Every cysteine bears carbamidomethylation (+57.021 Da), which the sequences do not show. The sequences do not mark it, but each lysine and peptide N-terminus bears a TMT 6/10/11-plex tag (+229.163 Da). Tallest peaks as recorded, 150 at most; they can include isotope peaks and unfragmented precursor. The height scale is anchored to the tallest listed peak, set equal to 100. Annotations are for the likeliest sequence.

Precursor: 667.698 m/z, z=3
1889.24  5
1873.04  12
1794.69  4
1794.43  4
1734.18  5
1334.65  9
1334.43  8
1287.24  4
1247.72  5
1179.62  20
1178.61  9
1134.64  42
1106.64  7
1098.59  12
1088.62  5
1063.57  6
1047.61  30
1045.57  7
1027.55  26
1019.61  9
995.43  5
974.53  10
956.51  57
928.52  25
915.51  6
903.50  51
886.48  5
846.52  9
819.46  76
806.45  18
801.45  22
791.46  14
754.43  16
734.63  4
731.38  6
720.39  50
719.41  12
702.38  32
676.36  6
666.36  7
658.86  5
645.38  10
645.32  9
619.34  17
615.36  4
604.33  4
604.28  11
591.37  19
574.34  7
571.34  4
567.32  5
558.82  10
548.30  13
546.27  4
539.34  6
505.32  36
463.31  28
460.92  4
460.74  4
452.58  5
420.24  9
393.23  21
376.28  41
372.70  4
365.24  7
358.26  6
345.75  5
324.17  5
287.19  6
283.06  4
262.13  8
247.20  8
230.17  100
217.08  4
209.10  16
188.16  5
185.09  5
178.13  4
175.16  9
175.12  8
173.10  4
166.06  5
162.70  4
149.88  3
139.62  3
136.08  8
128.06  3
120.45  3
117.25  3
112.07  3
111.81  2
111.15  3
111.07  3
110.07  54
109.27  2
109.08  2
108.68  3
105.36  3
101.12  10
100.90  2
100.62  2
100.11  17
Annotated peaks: H immonium = 110.07; H immonium+i = 111.07; int. PS = 185.09; int. HA = 209.10; intact tag = 230.17; y1-H2O = 358.26; y1 = 376.28; b1 = 420.24; y2 = 505.32; b2 = 548.30; b3 = 619.34; b4-H2O = 702.38; y4 = 719.41; b4 = 720.39; a5 = 791.46; b5-H2O = 801.45; y5 = 806.45; b5 = 819.46; y6 = 903.50; a6 = 928.52; b6 = 956.51; y7 = 974.53; b7 = 1027.55; y8 = 1045.57; b8 = 1098.59; b9-NH3 = 1178.61
First choice: W[Trp->Kynurenin]QATVHAAPSVDEK
Assignment confidence: fairly confident
Formula: C83[13C]8H143N21[15N]2O27; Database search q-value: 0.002; Protein: Large ribosomal subunit protein mL65 (Mrps30, Q9D0G0); Species: Mus musculus; Residues the ladder does not order: V11-D12

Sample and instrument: The sample derives from Mus musculus. The sample: strain: C57BL/6J; genotype: wild type. Enzymatic digestion was performed using trypsin. Instrument used: Orbitrap Fusion Lumos.